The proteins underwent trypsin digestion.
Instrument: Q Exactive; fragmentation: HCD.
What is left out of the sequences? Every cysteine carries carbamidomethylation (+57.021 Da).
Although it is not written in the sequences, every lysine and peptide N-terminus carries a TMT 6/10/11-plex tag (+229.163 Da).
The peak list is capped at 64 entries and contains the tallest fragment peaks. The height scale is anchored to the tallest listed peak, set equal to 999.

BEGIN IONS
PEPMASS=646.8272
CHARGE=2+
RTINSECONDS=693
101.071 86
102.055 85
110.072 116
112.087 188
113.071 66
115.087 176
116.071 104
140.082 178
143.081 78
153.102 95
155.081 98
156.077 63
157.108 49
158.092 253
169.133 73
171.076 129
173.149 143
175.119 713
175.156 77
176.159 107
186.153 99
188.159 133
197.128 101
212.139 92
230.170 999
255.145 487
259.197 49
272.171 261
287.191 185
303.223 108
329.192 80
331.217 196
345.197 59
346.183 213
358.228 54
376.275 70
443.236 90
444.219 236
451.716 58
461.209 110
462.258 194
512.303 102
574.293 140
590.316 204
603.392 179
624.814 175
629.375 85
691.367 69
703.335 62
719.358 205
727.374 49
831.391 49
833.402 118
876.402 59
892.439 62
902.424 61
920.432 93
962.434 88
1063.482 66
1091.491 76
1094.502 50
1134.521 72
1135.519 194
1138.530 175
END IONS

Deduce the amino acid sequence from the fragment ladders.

The precursor at m/z 646.8272, charge 2+, has a neutral mass of 1291.640 Da.

From the C-terminus, the y series, with water plus one proton (19.018) as its origin:
y1 175.119: +156.101 = R
y2 272.171: +97.052 = P
y? 574.293: +302.122 = a gap that this step does not resolve
y? 703.335: +129.042 = E
y? 831.391: +128.056 = Q
y? 962.434: +131.043 = M
What is left from the last y ion to MH+: 330.21 = T with the terminal +229.16

Starting from a proton (1.007), the b series reads from the N-terminus:
b1 331.217: +330.210 = T with the terminal +229.16
b2 462.258: +131.041 = M
b3 590.316: +128.058 = Q
b4 719.358: +129.042 = E
b5 833.402: +114.044 = N
b6 920.432: +87.030 = S
Remainder from the last b ion to MH+ minus water: 354.20 = a gap that this step does not resolve

From b 920.432, y 272.171 and the neutral mass: 101.05 = T

This spectrum was matched to TMQENSTPR, which has a computed mass of 1291.639 Da.

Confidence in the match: almost certain
Interpreted peaks: y1 (175.119), y2 (272.171), y5 (574.293), y6 (703.335), y7 (831.391), y8 (962.434), b1 (331.217), b2 (462.258), b3 (590.316), b4 (719.358), b5 (833.402), b6 (920.432), y1-H2O (157.108), y1-NH3 (158.092), y2-NH3 (255.145), b6-H2O (902.424), a1 (303.223), a4 (691.367), a6 (892.439), imm Q (101.071), imm E (102.055), imm R-NH3 (112.087), whole tag (230.170)